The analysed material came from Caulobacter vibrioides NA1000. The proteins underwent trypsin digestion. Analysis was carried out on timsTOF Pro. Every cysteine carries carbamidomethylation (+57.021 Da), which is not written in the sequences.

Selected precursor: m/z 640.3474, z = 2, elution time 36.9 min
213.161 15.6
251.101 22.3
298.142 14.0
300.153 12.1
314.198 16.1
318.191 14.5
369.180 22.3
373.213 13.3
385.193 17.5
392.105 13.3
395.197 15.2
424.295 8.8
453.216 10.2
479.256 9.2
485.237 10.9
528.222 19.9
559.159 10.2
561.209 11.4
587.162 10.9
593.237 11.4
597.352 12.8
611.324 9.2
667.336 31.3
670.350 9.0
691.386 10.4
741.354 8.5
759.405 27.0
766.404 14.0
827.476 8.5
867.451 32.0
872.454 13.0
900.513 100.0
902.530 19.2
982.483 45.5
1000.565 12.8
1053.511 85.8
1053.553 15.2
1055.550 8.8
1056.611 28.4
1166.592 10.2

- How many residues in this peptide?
  Residue count: 11.

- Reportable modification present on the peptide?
  Yes, list deamidation on N4.

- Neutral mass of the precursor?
  With 1.00728 as the proton mass, (m/z − 1.00728) × 2 = 1278.680 Da.

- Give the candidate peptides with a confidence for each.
    LLAN[Deamidated]TVIESYR | 99%

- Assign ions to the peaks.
  300.15 = int. LAN[Deamidated], 667.34 = y5, 766.40 = y6, 867.45 = y7, 982.48 = y8, 1053.51 = y9, 1166.59 = y10

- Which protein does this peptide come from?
  Phosphoribosylformylglycinamidine synthase subunit PurS (purS, A0A0H3CCH0), residues 65 to 75.

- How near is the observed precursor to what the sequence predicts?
  Calculated m/z: 640.3483; error: -1.3 ppm.